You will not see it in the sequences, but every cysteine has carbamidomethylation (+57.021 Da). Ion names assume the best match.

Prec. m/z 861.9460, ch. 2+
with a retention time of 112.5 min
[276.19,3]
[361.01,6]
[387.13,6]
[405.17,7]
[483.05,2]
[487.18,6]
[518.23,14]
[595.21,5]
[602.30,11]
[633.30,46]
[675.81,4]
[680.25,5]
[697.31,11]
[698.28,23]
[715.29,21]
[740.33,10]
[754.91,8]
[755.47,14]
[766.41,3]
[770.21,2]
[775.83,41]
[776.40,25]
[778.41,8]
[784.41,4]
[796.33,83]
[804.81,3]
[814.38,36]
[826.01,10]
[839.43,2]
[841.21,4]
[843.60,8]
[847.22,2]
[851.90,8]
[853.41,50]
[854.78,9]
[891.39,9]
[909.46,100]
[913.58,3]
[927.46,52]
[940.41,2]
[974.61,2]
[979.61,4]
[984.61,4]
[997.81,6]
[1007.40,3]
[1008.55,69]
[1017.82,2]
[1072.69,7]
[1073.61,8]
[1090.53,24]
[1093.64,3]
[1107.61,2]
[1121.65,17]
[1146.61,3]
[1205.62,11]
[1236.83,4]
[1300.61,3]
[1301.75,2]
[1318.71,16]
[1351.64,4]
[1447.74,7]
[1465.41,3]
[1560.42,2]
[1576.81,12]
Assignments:
276.19	y2
405.17	y3
518.23	y4
633.30	y5
796.33	y6
909.46	y7
1008.55	y8
1121.65	y9
675.81	y11²⁺
740.33	y12²⁺
775.83	y13²⁺
487.18	b5
602.30	b6
715.29	b7
814.38	b8
927.46	b9
1090.53	b10
1205.62	b11
1318.71	b12
1447.74	b13
1576.81	b14
387.13	y3-H2O
778.41	y6-H2O
891.39	y7-H2O
697.31	b7-H2O
698.28	b7-NH3
1073.61	b10-NH3
1300.61	b12-H2O
Best hit: TAAENDIVIYDLEEK
How sure: 0.99
Intensity explained: 74%
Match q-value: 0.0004

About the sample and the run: organism=Desulfococcus multivorans DSM 2059. Experimental condition: strain: 1be1 (DSM 2059); material: cells; extract: whole-cell lysate, tryptic digest (soluble proteins, shotgun). Cleavage enzyme: trypsin. Analysis was carried out on Bruker Daltonics amaZon series. MS2 resolution: low (0.5 m/z tolerance).